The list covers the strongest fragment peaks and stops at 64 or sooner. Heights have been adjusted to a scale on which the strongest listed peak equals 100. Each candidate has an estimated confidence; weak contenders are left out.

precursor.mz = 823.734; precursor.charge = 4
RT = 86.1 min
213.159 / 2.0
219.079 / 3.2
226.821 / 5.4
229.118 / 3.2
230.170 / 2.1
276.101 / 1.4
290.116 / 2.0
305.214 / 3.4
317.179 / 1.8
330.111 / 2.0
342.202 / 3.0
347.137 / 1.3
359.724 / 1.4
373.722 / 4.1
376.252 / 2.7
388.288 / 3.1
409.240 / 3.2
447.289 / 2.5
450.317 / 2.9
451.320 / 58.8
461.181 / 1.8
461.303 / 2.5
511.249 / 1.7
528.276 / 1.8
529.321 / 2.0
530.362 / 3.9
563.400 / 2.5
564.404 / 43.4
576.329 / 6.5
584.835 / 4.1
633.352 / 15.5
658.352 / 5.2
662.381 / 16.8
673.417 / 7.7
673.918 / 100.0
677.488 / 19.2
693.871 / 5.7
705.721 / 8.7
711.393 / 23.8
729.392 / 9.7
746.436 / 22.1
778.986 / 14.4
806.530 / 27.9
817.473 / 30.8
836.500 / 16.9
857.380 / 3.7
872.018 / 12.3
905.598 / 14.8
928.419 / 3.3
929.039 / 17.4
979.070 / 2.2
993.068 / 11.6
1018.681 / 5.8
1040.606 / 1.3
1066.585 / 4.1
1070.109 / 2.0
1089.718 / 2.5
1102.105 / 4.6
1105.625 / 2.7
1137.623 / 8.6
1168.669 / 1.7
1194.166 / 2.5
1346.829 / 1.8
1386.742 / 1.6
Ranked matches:
1. [TMTpro]-AAEGIAPK[TMTpro]PLDANQM[Oxidation]AALVELLK[TMTpro] (99%)
Mods: a TMTpro tag on the N-terminus, a TMTpro tag on K8, oxidation on M15 and a TMTpro tag on K23
Chemical formula: C129[13C]21H254N30[15N]6O42S
Theoretical neutral mass: 3290.9094 Da
Explained intensity: 78%
Bond coverage: 20 of 22
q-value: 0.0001
Precursor neutral mass: 3290.907 Da
Stretches of unproven order: P7-K8, P9-L10
Annotated peaks: 451.32 -> y1 | 564.40 -> y2 | 677.49 -> y3 | 806.53 -> y4 | 905.60 -> y5 | 1018.68 -> y6 | 1089.72 -> y7 | 376.25 -> b1 | 447.29 -> b2 | 576.33 -> b3 | 633.35 -> b4 | 746.44 -> b5 | 817.47 -> b6 | 1346.83 -> b8 | 673.92 -> b8++ | 778.99 -> b10++ | 836.50 -> b11++ | 872.02 -> b12++ | 929.04 -> b13++ | 993.07 -> b14++ | 1066.59 -> b15++ | 1102.11 -> b16++ | 1137.62 -> b17++ | 1194.17 -> b18++ | 213.16 -> int. LV | 219.08 -> int. M[Oxidation]A | 229.12 -> int. LD | 276.10 -> int. QM[Oxidation] | 290.12 -> int. M[Oxidation]AA | 342.20 -> int. LVE | 347.14 -> int. QM[Oxidation]A | 461.18 -> int. ANQM[Oxidation] | 511.25 -> int. PLDAN | 530.36 -> int. PK[TMTpro] | 305.21 -> cleaved tag

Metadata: Enzyme used for proteolysis: trypsin. Measured on Orbitrap Fusion Lumos.